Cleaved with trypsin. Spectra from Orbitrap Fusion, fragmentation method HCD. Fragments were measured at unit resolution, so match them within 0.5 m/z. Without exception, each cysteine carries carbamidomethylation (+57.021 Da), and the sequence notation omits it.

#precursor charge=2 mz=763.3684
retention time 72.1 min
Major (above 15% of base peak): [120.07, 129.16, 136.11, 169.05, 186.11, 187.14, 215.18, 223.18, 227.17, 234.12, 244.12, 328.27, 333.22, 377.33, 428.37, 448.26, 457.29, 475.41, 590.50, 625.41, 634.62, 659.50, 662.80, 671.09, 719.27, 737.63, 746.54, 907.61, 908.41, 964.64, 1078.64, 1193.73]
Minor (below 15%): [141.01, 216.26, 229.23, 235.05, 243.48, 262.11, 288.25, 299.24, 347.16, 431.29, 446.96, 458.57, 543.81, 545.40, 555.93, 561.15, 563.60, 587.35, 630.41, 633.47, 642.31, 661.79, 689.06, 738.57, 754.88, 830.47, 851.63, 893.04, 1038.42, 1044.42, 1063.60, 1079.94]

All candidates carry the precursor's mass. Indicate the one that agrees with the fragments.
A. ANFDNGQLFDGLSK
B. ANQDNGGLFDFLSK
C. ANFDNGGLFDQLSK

Choice C, ANFDNGGLFDQLSK. Count the b and y ions that match: 10 for A, 4 for B and 13 for C.

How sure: high
Fragment annotation: 234.12 = y2 +SK, 475.41 = y4 +QL, 590.50 = y5 +D, 737.63 = y6 +F, 907.61 = y8 +GL, 964.64 = y9 +G, 1078.64 = y10 +N, 1193.73 = y11 +D, 671.09 = y12++ +F, 186.11 = b2 +AN, 333.22 = b3 +F, 448.26 = b4 +D, 129.16 = y1-H2O, 431.29 = b4-NH3, 545.40 = b5-NH3, 120.07 = imm(F), 738.57 = y6 M+1